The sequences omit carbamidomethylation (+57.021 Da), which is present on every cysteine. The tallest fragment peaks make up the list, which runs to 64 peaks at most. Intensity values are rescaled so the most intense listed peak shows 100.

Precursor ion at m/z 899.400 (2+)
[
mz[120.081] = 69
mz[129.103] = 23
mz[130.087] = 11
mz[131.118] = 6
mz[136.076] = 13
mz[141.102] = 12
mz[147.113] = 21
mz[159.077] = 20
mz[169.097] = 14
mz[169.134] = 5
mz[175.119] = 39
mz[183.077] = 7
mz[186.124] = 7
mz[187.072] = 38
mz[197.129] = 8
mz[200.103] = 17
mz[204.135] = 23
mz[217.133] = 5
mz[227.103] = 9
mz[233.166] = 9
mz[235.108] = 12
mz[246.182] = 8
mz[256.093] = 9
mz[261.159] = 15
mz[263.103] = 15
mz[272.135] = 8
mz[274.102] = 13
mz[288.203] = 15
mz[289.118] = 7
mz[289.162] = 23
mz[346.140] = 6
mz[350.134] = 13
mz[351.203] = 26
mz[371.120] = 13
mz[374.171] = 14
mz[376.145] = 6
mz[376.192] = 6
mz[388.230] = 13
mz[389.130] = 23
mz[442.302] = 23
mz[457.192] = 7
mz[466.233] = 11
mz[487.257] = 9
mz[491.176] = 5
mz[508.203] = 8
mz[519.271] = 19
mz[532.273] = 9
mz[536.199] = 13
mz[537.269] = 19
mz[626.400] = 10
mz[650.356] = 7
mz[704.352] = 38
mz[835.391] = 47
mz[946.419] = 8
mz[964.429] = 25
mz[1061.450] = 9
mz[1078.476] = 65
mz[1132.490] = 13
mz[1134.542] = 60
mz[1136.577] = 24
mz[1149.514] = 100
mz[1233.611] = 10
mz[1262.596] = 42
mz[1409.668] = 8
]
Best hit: DASDFLANEMGQMVNR
Est. probability: 99%
Formula: C73H116N22O27S2
Matched intensity: 61%
Backbone bonds with an ion: 13 of 15
Precursor neutral mass: 1796.785 Da
Order not shown by the fragments: D1-A2, G11-Q12
Peak labels:
- 120.081: immonium F
- 159.077: a2
- 175.119: y1
- 187.072: b2
- 233.166: internal FL-CO
- 235.108: internal DF-CO
- 256.093: b3-H2O
- 261.159: internal FL
- 263.103: internal DF
- 272.135: y2-NH3
- 274.102: b3
- 289.162: y2
- 350.134: internal SDF
- 371.120: b4-H2O
- 388.230: y3
- 389.130: b4
- 508.203: a5
- 519.271: y4
- 536.199: b5
- 704.352: y6
- 835.391: y7
- 946.419: y8-H2O
- 964.429: y8
- 1061.450: y9-NH3
- 1078.476: y9
- 1132.490: y10-NH3
- 1149.514: y10
- 1262.596: y11
- 1409.668: y12

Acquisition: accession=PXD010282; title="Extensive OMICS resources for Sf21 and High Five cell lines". Organisms in this study: Spodoptera frugiperda and Trichoplusia ni. Sample conditions: strain: Sf21; material: cells; extract: tryptic peptides, high pH reversed-phase prefractionated; method: MaxQuant Andromeda peak list, HCD FTMS. Proteolysis was carried out with trypsin. Fragments with a clear isotope pattern were recalculated as singly charged ions.